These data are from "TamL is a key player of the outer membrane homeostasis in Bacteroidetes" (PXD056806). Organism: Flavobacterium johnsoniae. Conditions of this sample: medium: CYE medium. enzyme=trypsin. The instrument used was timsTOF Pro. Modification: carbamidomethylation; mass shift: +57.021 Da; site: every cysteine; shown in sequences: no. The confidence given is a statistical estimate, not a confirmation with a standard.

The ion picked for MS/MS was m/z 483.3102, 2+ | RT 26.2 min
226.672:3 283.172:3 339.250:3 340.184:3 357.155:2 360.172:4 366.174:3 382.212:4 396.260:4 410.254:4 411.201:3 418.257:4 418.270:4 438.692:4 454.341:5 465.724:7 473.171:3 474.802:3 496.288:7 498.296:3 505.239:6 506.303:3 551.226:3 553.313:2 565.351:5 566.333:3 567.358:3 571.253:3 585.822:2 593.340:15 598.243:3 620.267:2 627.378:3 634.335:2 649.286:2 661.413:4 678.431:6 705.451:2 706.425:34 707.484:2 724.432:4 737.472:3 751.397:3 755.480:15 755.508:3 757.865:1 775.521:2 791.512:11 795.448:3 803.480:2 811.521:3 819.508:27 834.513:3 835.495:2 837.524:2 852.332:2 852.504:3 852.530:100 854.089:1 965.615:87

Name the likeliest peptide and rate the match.
  LPERPLIK | 0.99

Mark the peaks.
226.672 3 ?
283.172 3 ?
339.250 3 ?
340.184 3 b3
357.155 2 ?
360.172 4 ?
366.174 3 ?
382.212 4 ?
396.260 4 ?
410.254 4 b7^2
411.201 3 ?
418.257 4 y7-NH3^2
418.270 4 ?
438.692 4 ?
454.341 5 ?
465.724 7 ?
473.171 3 ?
474.802 3 parent-NH3^2
496.288 7 b4
498.296 3 ?
505.239 6 ?
506.303 3 ?
551.226 3 ?
553.313 2 ?
565.351 5 ?
566.333 3 ?
567.358 3 ?
571.253 3 ?
585.822 2 ?
593.340 15 b5
598.243 3 ?
620.267 2 ?
627.378 3 ?
634.335 2 ?
649.286 2 ?
661.413 4 ?
678.431 6 a6
705.451 2 ?
706.425 34 b6
707.484 2 ?
724.432 4 ?
737.472 3 y6-H2O
751.397 3 ?
755.480 15 y6
755.508 3 ?
757.865 1 ?
775.521 2 ?
791.512 11 a7
795.448 3 ?
803.480 2 ?
811.521 3 ?
819.508 27 b7
834.513 3 y7-H2O
835.495 2 y7-NH3
837.524 2 ?
852.332 2 ?
852.504 3 ?
852.530 100 y7
854.089 1 ?
965.615 87 parent

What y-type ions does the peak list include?
y6 and y7.

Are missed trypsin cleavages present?
No.

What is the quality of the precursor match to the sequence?
The m/z should be 483.3108 in theory, so the error is -1.1 ppm.

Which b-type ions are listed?
b3, b4, b5, b6 and b7.